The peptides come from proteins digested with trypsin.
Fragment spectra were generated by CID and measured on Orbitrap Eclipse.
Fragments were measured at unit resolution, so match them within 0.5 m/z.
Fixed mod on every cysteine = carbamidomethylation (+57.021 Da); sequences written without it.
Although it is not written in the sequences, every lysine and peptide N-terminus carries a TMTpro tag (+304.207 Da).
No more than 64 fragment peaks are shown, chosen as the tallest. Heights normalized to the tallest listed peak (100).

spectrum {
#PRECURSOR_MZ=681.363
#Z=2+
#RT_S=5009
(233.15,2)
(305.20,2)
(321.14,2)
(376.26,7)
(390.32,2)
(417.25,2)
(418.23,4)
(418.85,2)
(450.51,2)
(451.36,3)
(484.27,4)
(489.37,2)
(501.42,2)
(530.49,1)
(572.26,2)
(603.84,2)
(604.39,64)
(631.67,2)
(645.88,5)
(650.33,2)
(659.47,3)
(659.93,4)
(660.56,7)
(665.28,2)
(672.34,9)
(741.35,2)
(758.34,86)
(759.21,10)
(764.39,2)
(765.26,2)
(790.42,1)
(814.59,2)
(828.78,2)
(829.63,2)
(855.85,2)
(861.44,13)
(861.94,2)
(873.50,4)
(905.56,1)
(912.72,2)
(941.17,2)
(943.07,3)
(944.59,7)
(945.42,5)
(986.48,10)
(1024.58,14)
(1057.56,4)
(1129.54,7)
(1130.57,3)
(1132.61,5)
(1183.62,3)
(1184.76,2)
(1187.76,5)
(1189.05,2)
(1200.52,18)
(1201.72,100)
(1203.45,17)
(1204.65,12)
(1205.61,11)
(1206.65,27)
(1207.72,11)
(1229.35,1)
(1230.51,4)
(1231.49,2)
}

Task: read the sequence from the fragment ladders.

Given a precursor m/z of 681.363 and a charge of 2+, the neutral mass equals 1360.711 Da.

We read the y series from the C-terminus, starting from water plus a proton (19.018):
y? 758.34: +739.32 = residues left unassigned
y? 873.50: +115.16 = D
y? 986.48: +112.98 = L/I
Final y -> MH+: 375.24 = A with the terminal +304.21

With a proton (1.007) as the starting point, the b ladder from the N-terminus reads:
b1 376.26: +375.25 = A with the terminal +304.21
b2 489.37: +113.11 = L/I
b3 604.39: +115.02 = D
b4 790.42: +186.03 = W
b5 861.44: +71.02 = A
b6 1024.58: +163.14 = Y
b7 1187.76: +163.18 = Y
From the final b ion to the full peptide (MH+, water subtracted): 155.95 = R

Assigned peptide AIDWAYYR, theoretical mass 1360.710 Da. These steps cannot tell L from I.

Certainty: 99%
Fragment matches: 758.34 = y5 | 873.50 = y6 | 986.48 = y7 | 376.26 = b1 | 489.37 = b2 | 604.39 = b3 | 790.42 = b4 | 861.44 = b5 | 1024.58 = b6 | 1187.76 = b7 | 321.14 = y2-NH3 | 484.27 = y3-NH3 | 741.35 = y5-NH3 | 672.34 = precursor-H2O++ | 759.21 = y5 M+1